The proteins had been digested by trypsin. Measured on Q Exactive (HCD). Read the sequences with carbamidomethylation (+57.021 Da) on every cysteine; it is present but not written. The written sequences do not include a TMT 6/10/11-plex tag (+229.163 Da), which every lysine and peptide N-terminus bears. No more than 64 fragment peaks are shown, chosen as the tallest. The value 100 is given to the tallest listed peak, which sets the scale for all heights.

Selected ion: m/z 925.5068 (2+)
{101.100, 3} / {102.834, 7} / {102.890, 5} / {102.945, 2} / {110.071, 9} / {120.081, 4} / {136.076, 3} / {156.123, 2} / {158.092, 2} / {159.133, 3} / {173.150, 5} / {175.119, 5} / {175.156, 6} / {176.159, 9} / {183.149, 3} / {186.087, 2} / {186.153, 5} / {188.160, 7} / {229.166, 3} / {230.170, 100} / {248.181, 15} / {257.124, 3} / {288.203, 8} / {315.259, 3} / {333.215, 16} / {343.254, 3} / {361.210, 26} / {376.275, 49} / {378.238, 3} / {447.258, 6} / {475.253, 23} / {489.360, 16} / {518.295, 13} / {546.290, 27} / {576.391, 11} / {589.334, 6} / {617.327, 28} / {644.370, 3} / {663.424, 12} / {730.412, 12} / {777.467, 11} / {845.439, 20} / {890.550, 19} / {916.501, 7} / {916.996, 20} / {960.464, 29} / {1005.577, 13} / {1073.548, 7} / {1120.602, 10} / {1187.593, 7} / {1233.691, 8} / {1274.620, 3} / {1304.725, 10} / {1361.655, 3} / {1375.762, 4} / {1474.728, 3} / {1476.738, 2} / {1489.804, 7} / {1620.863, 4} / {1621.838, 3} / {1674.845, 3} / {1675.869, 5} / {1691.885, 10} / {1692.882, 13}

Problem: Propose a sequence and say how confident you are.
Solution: MNAALDDLNSSLK, probability 0.99

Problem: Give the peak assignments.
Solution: 376.275 [y1]; 489.360 [y2]; 576.391 [y3]; 663.424 [y4]; 777.467 [y5]; 890.550 [y6]; 1005.577 [y7]; 1120.602 [y8]; 1233.691 [y9]; 1304.725 [y10]; 1375.762 [y11]; 1489.804 [y12]; 361.210 [b1]; 475.253 [b2]; 546.290 [b3]; 617.327 [b4]; 730.412 [b5]; 845.439 [b6]; 960.464 [b7]; 1073.548 [b8]; 1187.593 [b9]; 1274.620 [b10]; 1361.655 [b11]; 1474.728 [b12]; 333.215 [a1]; 447.258 [a2]; 518.295 [a3]; 589.334 [a4]; 916.501 [p-H2O 2+]; 916.996 [p-NH3 2+]; 158.092 [internal NA-CO]; 186.087 [internal NA]; 257.124 [internal NAA]; 230.170 [tag ion]

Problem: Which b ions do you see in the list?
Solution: b1, b2, b3, b4, b5, b6, b7, b8, b9, b10, b11 and b12.